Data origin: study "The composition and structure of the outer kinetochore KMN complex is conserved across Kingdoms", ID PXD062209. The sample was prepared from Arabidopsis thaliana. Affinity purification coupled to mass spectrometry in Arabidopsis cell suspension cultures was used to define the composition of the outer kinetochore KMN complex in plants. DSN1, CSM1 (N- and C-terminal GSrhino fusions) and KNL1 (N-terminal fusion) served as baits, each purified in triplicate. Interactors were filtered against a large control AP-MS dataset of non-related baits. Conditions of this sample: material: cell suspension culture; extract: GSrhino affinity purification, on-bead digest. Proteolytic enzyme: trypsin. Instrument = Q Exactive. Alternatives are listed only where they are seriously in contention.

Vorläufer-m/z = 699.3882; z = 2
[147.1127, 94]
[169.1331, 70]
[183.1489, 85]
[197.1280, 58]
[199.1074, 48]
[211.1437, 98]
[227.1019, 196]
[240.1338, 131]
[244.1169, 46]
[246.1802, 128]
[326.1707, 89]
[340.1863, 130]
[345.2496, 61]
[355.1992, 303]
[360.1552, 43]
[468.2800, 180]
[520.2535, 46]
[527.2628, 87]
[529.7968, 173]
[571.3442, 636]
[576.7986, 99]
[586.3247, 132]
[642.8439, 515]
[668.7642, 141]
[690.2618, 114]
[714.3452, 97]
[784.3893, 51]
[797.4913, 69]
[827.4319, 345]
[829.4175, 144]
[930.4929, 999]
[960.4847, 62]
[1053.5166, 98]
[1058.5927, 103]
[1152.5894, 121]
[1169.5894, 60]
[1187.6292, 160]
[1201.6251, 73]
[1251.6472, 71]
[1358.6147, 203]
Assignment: LPEKPFDPEVVK
Probability: 0.99
Other candidates: none
Mods: none
Theoretical neutral mass: 1396.7602 Da
Precursor mass error: +1.2 ppm
Matched intensity: 78%
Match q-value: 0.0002
Measured neutral mass: 1396.762 Da
Order taken from the database: P5-D7, P8-E9
Annotated peaks:
[147.1127, 94] "y1"
[169.1331, 70] "?"
[183.1489, 85] "a2"
[197.1280, 58] "?"
[199.1074, 48] "internal PE-CO"
[211.1437, 98] "b2"
[227.1019, 196] "internal PE"
[240.1338, 131] "?"
[244.1169, 46] "?"
[246.1802, 128] "y2"
[326.1707, 89] "internal PEV"
[340.1863, 130] "b3"
[345.2496, 61] "y3"
[355.1992, 303] "internal PEK"
[360.1552, 43] "internal PFD"
[468.2800, 180] "b4"
[520.2535, 46] "?"
[527.2628, 87] "b9^2"
[529.7968, 173] "y9^2"
[571.3442, 636] "y5"
[576.7986, 99] "b10^2"
[586.3247, 132] "?"
[642.8439, 515] "y11^2"
[668.7642, 141] "?"
[690.2618, 114] "?"
[714.3452, 97] "internal PEKPFD"
[784.3893, 51] "?"
[797.4913, 69] "?"
[827.4319, 345] "b7"
[829.4175, 144] "?"
[930.4929, 999] "y8"
[960.4847, 62] "?"
[1053.5166, 98] "b9"
[1058.5927, 103] "y9"
[1152.5894, 121] "b10"
[1169.5894, 60] "?"
[1187.6292, 160] "y10"
[1201.6251, 73] "?"
[1251.6472, 71] "b11"
[1358.6147, 203] "?"